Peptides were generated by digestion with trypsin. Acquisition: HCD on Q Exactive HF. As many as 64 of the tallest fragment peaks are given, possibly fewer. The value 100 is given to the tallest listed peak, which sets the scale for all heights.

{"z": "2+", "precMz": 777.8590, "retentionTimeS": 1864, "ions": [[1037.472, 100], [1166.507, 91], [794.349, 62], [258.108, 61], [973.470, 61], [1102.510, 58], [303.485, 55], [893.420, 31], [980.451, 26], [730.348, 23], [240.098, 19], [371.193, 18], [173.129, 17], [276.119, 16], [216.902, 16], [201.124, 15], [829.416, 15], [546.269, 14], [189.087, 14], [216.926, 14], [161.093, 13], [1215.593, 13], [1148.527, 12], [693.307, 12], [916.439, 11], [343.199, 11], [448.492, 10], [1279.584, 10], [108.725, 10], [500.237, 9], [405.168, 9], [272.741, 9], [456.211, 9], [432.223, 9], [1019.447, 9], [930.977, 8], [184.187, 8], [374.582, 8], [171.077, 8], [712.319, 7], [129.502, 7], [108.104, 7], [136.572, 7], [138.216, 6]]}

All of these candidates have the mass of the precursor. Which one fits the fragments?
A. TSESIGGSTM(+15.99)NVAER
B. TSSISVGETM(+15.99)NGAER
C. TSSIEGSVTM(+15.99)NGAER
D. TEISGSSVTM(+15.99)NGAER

Option C: TSSIEGSVTM(+15.99)NGAER. Compare the matched b and y ions: 4 for A, 8 for B, 11 for C and 6 for D.

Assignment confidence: 0.99
Identified fragments: 432.223 -> y4; 546.269 -> y5; 693.307 -> y6; 794.349 -> y7; 893.420 -> y8; 980.451 -> y9; 1037.472 -> y10; 1166.507 -> y11; 1279.584 -> y12; 189.087 -> b2; 276.119 -> b3; 730.348 -> y7-CH4SO; 829.416 -> y8-CH4SO; 973.470 -> y10-CH4SO; 1019.447 -> y10-H2O; 1102.510 -> y11-CH4SO; 1215.593 -> y12-CH4SO; 171.077 -> b2-H2O; 258.108 -> b3-H2O; 371.193 -> b4-H2O; 500.237 -> b5-H2O; 161.093 -> a2; 173.129 -> internal SI-CO; 201.124 -> internal SI